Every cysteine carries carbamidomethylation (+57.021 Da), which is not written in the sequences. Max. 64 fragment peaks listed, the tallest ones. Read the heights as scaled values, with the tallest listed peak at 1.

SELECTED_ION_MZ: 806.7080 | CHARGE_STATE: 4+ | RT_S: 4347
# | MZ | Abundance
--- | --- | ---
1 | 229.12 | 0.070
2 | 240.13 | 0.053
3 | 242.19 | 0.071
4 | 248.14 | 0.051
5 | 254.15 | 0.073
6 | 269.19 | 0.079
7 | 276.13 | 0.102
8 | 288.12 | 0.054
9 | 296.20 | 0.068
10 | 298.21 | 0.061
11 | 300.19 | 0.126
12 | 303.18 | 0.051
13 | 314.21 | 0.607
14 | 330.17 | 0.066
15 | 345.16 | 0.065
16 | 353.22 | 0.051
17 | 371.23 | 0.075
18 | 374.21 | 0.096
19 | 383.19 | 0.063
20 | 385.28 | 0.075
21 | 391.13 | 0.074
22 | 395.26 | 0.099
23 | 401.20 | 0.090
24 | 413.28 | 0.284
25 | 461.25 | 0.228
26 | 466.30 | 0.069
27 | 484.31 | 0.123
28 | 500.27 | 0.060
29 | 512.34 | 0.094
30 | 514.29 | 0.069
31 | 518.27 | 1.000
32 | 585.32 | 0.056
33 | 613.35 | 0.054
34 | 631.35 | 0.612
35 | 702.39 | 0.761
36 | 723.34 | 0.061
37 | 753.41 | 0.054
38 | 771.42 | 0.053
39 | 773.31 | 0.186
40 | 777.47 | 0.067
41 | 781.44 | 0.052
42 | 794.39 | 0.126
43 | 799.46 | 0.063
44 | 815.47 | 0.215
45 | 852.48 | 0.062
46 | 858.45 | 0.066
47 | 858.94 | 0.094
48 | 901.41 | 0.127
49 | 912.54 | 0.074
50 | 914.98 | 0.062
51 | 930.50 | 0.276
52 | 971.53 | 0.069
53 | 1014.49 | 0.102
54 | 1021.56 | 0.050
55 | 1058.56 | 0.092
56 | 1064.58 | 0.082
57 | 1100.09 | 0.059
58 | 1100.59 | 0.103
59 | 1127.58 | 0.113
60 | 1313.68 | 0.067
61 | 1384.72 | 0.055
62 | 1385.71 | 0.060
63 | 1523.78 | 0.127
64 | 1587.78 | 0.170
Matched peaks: 303.18 y2, 374.21 y3, 461.25 y4, 518.27 y5, 631.35 y6, 702.39 y7, 815.47 y8, 930.50 y9, 1058.56 y11, 1587.78 y16, 794.39 y16++, 858.45 y17++, 914.98 y18++, 971.53 y19++, 1064.58 y21++, 1100.09 y22++, 771.42 y23+++, 314.21 b3, 413.28 b4, 512.34 b5, 799.46 b8, 912.54 b9, 1523.78 y16-CH4SO, 296.20 b3-H2O, 395.26 b4-H2O, 781.44 b8-H2O, 385.28 a4, 229.12 internal DL, 242.19 internal LK, 254.15 internal PVG, 288.12 internal ATD, 298.21 internal VVV, 300.19 internal SVL, 330.17 internal TDL, 371.23 internal VVAT, 383.19 internal PVGE, 391.13 internal GEM(ox)G, 401.20 internal ATDL, 858.94 y17++ M+1, 1100.59 y22++ M+1
Call: TLVVVATDLLASVLLKPVGEM(ox)GADIAIGSAQR
Conf.: 0.99
Mods: oxidation on M21; Elemental formula: C142H247N37O45S; Error: +4.1 ppm; Share of listed intensity explained: 78%; Bond coverage: 20 of 31; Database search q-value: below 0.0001; From protein: Glycine dehydrogenase (decarboxylating) (gcvP, B6ES35); Organism: Aliivibrio salmonicida

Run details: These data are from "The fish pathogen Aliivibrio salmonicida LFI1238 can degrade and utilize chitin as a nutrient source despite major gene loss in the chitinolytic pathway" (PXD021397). Organism: Aliivibrio salmonicida LFI1238. Sample details: strain: LFI1238; medium: minimal medium with 1% beta-chitin as sole carbon source; time: mid-exponential phase. The protein sample was treated with trypsin for digestion. Acquisition: HCD on Q Exactive.